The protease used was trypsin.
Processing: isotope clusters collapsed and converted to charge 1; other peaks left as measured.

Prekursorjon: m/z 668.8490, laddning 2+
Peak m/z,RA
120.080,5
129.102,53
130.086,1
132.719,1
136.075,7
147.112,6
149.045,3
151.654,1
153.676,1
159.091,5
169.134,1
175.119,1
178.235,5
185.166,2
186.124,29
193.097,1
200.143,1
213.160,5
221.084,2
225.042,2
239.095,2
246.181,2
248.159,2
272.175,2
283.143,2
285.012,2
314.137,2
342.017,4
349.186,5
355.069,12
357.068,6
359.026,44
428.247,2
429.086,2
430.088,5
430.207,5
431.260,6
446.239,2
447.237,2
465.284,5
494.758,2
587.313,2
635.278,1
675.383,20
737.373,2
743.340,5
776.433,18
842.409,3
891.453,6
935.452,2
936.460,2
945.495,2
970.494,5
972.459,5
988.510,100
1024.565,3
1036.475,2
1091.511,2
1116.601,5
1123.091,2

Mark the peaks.
  120.080 F immonium
  129.102 y(1)-H2O
  130.086 y(1)-NH3
  136.075 Y immonium
  147.112 y(1)
  186.124 int GK
  193.097 a(2)
  246.181 y(2)
  349.186 b(3)
  430.207 int PFGQ
  431.260 y(4)
  446.239 b(4)
  494.758 y(9)(2+)
  587.313 y(11)(2+)
  675.383 y(6)
  776.433 y(7)
  891.453 y(8)
  970.494 y(9)-H2O
  988.510 y(9)
  1091.511 b(10)
  1116.601 y(10)

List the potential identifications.
YGKPDTPFGQVK, confident

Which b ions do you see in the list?
b3, b4 and b10.

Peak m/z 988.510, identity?
The identity of the m/z 988.510 peak is y(9): the last 9 residues (PDTPFGQVK), charge 1+.